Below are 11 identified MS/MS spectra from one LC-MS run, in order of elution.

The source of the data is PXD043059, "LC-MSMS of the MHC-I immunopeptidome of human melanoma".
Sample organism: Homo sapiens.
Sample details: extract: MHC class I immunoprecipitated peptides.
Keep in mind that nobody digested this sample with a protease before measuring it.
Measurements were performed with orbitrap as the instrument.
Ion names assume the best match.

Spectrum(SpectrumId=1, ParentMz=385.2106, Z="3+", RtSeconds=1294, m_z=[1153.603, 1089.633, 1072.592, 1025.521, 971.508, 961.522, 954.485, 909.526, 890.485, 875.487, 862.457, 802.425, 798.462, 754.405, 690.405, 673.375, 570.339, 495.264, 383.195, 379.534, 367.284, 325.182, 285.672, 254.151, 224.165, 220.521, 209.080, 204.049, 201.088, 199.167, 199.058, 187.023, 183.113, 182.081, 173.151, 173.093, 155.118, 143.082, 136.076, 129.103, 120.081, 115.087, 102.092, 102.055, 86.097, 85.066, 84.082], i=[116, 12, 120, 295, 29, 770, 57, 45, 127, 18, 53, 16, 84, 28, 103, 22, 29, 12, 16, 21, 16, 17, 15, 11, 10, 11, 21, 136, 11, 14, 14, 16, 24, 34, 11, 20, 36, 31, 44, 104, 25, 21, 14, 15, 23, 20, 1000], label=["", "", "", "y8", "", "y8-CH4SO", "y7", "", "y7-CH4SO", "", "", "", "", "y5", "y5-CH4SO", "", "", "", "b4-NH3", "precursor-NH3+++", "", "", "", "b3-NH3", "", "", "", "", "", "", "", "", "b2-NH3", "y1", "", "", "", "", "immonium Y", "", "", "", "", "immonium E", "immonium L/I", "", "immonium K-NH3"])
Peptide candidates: {"KAAEM(ox)RRIY": 0.90}
PTMs: oxidation on M5 | Chemical formula: C49H84N16O14S | Measured neutral mass: 1152.610 Da

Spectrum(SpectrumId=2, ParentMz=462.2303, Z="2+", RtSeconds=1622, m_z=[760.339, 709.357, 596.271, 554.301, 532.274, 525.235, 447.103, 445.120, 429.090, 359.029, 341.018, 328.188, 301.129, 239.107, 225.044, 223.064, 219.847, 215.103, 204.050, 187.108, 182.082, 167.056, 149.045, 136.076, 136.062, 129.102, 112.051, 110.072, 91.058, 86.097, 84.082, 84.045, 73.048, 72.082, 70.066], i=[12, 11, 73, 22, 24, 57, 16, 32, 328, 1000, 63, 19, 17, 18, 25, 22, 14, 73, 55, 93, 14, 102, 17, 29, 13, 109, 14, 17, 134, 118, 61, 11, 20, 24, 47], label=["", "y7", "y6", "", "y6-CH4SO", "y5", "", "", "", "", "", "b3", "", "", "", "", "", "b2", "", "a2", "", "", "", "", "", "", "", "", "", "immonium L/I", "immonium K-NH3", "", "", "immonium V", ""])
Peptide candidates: {"DVIAGSSKM(ox)": 0.90}
PTMs: oxidation on M9 | Chemical formula: C37H66N10O15S | Measured neutral mass: 922.446 Da

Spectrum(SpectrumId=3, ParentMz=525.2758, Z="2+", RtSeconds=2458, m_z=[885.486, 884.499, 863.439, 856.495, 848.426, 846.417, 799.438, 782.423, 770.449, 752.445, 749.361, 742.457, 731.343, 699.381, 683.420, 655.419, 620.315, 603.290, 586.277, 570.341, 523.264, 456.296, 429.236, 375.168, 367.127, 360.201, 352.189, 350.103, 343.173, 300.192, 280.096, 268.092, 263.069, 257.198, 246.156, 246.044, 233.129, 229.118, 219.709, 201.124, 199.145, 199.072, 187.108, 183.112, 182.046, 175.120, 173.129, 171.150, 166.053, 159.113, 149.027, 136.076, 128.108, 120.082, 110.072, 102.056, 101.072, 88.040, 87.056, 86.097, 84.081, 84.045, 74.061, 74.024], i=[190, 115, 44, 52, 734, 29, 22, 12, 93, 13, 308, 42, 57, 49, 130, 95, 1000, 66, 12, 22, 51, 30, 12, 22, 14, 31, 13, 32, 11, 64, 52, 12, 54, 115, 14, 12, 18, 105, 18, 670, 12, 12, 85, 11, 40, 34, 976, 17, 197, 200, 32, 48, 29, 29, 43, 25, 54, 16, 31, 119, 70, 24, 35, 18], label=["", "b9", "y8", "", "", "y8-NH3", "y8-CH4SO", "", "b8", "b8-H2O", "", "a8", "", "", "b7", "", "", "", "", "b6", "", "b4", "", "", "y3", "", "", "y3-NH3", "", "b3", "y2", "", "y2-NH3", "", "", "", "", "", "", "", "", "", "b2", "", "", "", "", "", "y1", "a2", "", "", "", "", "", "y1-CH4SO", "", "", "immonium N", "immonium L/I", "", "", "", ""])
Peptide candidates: {"SVIRGGLSNM(ox)": 0.99}
PTMs: oxidation on M10 | Chemical formula: C42H76N14O15S | Measured neutral mass: 1048.537 Da

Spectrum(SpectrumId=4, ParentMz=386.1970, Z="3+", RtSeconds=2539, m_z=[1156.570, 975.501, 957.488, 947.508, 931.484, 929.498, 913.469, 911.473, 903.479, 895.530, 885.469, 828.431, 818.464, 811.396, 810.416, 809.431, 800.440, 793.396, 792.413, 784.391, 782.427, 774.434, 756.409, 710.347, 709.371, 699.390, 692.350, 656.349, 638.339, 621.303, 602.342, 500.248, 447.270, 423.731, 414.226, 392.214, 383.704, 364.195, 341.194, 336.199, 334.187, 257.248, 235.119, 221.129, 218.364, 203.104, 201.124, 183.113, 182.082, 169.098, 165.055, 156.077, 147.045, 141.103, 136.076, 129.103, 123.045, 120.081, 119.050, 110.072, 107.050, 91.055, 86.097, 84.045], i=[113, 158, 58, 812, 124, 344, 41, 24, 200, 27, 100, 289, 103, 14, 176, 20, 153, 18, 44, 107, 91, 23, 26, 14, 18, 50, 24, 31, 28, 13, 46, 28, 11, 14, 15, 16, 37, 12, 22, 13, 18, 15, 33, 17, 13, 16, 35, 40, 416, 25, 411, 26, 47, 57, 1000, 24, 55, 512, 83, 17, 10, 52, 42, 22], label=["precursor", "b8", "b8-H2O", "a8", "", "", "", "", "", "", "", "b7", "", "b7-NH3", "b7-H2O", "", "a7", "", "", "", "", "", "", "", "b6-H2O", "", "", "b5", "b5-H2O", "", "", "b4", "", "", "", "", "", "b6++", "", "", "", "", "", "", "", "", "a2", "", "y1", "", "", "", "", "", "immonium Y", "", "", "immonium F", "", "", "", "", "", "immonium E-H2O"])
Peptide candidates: {"EVRDRATFY": 0.99}
PTMs: none | Chemical formula: C51H77N15O16 | Measured neutral mass: 1155.569 Da

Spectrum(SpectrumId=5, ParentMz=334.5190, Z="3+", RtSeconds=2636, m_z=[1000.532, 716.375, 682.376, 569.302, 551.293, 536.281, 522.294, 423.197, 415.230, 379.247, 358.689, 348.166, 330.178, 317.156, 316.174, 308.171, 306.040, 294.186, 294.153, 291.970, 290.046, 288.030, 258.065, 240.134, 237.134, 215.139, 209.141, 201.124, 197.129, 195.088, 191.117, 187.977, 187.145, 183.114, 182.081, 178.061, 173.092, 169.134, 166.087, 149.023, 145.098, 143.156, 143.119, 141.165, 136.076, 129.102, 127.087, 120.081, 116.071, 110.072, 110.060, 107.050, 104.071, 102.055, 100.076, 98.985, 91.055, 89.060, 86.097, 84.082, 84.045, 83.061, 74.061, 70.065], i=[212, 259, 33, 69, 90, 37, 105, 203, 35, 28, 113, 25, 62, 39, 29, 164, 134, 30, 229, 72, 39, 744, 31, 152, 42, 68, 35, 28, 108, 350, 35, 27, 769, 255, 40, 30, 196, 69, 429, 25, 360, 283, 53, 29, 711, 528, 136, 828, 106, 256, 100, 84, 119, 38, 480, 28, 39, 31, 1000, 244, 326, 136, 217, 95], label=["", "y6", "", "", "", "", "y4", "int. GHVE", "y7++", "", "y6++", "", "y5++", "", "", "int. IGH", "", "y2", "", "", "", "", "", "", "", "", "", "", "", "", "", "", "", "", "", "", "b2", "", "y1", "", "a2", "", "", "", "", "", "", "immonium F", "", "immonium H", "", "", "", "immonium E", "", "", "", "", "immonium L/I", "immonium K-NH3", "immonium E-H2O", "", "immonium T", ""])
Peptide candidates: {"ATIGHVEKF": 0.99}
PTMs: none | Chemical formula: C46H72N12O13 | Measured neutral mass: 1000.535 Da

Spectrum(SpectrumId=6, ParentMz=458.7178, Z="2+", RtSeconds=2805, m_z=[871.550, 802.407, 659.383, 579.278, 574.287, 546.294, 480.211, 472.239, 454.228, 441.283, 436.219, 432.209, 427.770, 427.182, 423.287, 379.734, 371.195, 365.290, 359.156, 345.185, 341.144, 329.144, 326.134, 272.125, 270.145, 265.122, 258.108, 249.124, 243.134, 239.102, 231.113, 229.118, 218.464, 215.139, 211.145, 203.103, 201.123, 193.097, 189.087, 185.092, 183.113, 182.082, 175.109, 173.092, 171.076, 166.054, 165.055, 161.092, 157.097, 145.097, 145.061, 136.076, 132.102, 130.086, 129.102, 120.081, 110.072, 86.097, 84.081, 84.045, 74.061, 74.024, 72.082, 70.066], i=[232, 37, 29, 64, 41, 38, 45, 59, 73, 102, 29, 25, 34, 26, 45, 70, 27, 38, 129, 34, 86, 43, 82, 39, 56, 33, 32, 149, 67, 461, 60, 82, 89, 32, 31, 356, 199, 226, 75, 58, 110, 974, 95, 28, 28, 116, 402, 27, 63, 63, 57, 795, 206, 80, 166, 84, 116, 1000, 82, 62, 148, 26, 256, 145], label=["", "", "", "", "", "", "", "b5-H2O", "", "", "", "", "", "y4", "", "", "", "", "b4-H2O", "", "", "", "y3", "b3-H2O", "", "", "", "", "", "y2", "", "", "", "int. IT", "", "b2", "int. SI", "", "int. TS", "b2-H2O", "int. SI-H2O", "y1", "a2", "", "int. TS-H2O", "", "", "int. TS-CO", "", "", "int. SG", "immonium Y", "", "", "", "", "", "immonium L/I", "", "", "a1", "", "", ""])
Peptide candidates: {"TTSSITSGY": 0.99}
PTMs: none | Chemical formula: C38H61N9O17 | Measured neutral mass: 915.421 Da

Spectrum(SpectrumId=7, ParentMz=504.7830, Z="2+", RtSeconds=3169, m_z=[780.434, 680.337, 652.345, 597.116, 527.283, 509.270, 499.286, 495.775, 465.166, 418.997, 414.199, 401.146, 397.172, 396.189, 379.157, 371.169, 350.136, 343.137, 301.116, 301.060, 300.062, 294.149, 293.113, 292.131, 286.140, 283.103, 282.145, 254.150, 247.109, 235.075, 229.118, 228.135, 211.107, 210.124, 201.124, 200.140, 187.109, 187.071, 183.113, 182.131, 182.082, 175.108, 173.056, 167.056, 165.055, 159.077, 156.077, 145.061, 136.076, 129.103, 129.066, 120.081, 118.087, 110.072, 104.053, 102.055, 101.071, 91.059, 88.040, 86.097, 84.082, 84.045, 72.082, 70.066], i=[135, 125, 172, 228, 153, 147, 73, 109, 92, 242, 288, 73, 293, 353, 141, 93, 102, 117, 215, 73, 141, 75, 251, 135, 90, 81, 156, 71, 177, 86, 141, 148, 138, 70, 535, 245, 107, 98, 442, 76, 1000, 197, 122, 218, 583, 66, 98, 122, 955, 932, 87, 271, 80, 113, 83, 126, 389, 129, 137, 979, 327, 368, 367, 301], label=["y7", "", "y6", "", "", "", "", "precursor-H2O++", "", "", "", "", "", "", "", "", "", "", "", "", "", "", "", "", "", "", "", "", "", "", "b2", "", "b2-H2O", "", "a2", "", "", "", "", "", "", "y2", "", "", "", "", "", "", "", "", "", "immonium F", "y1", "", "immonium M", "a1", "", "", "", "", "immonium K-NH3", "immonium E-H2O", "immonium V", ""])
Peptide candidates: {"EVKAKFMGV": 0.85}
PTMs: none | Chemical formula: C46H77N11O12S | Measured neutral mass: 1007.551 Da

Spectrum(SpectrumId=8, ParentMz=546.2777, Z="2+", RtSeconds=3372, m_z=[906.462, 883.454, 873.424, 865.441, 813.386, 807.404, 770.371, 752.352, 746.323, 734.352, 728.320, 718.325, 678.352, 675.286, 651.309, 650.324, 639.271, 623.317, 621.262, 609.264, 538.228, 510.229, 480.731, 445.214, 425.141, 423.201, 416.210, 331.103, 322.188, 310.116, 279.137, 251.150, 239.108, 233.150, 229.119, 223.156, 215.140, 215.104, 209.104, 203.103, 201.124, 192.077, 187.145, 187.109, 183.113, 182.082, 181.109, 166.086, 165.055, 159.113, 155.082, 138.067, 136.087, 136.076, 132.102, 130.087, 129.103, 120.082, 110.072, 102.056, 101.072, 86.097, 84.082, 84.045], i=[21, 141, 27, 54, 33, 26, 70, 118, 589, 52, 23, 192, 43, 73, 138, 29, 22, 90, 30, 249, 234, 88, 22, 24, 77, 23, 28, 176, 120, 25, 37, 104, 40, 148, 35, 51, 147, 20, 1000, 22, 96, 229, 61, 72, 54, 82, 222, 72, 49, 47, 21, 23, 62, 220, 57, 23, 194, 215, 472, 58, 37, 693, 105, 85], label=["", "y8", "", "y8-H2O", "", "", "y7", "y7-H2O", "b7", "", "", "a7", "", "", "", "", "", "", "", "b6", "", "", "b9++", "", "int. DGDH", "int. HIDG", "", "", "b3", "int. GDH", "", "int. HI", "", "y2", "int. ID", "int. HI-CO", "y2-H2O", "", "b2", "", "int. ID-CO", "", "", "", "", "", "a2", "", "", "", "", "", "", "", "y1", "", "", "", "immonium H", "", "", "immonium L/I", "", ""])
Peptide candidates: {"AHIDGDHLTL": 0.99}
PTMs: none | Chemical formula: C47H74N14O16 | Measured neutral mass: 1090.541 Da

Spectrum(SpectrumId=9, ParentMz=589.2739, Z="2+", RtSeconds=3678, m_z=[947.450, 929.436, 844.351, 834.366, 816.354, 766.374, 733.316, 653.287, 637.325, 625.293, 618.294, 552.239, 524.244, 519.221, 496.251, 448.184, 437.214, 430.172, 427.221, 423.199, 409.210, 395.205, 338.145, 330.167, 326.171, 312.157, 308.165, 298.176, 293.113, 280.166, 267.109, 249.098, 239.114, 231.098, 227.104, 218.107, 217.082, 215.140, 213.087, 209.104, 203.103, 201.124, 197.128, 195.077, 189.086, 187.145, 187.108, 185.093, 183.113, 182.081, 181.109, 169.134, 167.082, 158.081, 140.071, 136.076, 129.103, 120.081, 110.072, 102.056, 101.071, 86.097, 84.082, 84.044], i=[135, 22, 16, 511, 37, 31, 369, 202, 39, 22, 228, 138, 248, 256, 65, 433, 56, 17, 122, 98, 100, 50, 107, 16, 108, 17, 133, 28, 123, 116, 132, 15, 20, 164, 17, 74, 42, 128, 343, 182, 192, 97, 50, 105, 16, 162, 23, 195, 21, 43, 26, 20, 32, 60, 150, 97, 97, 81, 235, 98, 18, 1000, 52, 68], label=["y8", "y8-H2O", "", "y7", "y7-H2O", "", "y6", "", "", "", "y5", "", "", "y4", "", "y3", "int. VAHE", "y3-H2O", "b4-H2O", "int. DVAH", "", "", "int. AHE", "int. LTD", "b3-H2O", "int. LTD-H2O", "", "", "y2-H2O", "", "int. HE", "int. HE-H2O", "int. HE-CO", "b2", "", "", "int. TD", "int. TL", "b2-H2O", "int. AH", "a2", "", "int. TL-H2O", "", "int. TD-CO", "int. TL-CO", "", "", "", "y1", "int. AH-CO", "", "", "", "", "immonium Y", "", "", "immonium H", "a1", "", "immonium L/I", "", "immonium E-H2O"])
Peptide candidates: {"ETLTDVAHEY": 0.99}
PTMs: none | Chemical formula: C51H76N12O20 | Measured neutral mass: 1176.533 Da

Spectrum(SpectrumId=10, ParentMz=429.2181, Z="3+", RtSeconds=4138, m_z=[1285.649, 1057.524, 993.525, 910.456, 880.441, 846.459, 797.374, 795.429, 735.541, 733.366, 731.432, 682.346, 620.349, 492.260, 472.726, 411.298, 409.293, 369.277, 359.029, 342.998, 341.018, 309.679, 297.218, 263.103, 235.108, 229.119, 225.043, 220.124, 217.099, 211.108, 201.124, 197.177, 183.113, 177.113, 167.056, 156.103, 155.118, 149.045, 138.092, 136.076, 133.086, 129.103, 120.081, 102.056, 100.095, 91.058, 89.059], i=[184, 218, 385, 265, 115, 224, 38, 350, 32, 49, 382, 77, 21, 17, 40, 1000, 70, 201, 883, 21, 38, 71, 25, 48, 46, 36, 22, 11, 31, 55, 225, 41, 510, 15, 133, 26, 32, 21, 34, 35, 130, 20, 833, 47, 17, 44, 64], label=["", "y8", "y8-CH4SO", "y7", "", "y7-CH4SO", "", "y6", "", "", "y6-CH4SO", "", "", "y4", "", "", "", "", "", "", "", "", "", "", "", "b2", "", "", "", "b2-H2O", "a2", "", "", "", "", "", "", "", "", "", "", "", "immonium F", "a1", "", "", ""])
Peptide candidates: {"EVFDFRGM(ox)RL": 0.90}
PTMs: oxidation on M8 | Chemical formula: C57H88N16O16S | Measured neutral mass: 1284.632 Da

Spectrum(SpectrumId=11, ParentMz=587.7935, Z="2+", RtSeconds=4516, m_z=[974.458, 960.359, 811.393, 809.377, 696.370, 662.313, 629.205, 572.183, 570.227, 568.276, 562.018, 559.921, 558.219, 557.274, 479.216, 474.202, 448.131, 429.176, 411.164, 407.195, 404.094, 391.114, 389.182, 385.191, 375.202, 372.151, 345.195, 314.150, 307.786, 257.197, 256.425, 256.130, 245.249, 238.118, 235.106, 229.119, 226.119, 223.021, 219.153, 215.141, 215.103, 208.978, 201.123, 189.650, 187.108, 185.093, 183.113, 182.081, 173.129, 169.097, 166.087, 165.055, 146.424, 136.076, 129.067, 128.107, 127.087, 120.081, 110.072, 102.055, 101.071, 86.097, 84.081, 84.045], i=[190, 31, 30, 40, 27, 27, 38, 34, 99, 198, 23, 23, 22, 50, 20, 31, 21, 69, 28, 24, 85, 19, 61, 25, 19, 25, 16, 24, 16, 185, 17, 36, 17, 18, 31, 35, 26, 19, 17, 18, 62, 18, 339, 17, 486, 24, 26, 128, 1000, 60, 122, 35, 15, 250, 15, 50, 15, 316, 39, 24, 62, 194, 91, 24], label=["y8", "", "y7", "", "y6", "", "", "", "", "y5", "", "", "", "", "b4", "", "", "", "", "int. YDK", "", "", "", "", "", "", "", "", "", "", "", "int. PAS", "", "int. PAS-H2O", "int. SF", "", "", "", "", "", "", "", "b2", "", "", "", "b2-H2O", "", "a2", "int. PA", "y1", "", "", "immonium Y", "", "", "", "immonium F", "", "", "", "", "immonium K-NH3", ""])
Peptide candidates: {"TVYDKPASFF": 0.99}
PTMs: none | Chemical formula: C57H79N11O16 | Measured neutral mass: 1173.572 Da